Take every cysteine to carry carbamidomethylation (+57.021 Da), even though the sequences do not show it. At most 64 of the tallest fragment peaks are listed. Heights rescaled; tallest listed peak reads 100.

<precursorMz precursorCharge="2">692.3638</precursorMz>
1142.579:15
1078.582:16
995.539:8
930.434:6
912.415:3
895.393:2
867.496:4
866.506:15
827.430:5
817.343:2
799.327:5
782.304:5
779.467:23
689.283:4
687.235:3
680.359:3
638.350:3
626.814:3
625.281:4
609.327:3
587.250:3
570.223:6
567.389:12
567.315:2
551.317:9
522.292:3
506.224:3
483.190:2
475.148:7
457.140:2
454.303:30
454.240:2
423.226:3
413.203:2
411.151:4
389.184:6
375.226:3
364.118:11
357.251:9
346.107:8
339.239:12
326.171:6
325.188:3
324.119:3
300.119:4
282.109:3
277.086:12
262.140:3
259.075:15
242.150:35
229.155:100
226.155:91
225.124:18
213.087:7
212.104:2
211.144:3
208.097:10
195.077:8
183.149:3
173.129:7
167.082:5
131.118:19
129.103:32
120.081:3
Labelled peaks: 229.155 is y2, 357.251 is y3, 454.303 is y4, 567.389 is y5, 779.467 is y7, 866.506 is y8, 995.539 is y9, 1142.579 is y10, 242.150 is b2, 389.184 is b3, 817.343 is b7, 930.434 is b8, 626.814 is b11^2, 211.144 is y2-H2O, 339.239 is y3-H2O, 1078.582 is y10-CH4SO, 225.124 is b2-NH3, 325.188 is b3-CH4SO, 587.250 is b5-H2O, 799.327 is b7-H2O, 912.415 is b8-H2O, 213.087 is internal-PD, 226.155 is internal-PK, 259.075 is internal-M(+15.99)E-H2O, 277.086 is internal-M(+15.99)E, 282.109 is internal-SPD-H2O, 300.119 is internal-SPD, 326.171 is internal-PDL, 346.107 is internal-M(+15.99)ES-H2O, 364.118 is internal-M(+15.99)ES, 413.203 is internal-SPDL, 423.226 is internal-PDLP, 551.317 is internal-PDLPK
What it could be:
  LQM(+15.99)ESPDLPKPL [very strong]
Mods: oxidation on M3
Monoisotopic mass: 1382.7116 Da
Error: +1.1 ppm
Taxon: Homo sapiens
Neutral mass: 1382.713 Da
Order not fixed by the main ion series: L1-Q2, P6-D7

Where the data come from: The sample originates from Homo sapiens. Spectra were acquired by HCD fragmentation.